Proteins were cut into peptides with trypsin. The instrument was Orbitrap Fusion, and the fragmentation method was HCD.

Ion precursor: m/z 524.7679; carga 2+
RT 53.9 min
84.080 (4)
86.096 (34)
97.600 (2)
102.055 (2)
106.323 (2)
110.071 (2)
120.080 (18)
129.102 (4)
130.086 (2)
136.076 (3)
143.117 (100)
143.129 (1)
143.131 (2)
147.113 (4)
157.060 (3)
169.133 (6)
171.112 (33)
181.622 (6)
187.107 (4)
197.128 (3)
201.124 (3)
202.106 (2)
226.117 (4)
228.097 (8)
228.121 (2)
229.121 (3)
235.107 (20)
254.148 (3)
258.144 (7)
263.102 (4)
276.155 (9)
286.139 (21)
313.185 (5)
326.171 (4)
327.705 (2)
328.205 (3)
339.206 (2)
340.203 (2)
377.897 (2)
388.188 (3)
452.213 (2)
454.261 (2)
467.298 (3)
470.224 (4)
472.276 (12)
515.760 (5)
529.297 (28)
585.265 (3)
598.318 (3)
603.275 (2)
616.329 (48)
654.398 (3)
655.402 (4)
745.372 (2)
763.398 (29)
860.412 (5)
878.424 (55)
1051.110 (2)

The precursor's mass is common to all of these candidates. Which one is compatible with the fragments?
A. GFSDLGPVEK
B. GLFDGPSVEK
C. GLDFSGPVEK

The answer is C. The b and y ion matches total 4 for A, 5 for B and 9 for C.

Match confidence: 0.99
Ions assigned: 84.08: Imm-K-NH3; 86.10: Imm-L/I; 102.06: Imm-E; 120.08: Imm-F; 129.10: y1-H2O; 130.09: y1-NH3; 143.12: a2; 147.11: y1; 169.13: internal PV-CO; 171.11: b2; 197.13: internal PV; 235.11: internal FS; 254.15: internal GPV; 258.14: a3; 263.10: internal DF; 276.16: y2; 286.14: b3; 326.17: internal PVE; 454.26: y4-H2O; 472.28: y4; 515.76: p-H2O^2; 529.30: y5; 598.32: y6-H2O; 616.33: y6; 763.40: y7; 860.41: y8-H2O; 878.42: y8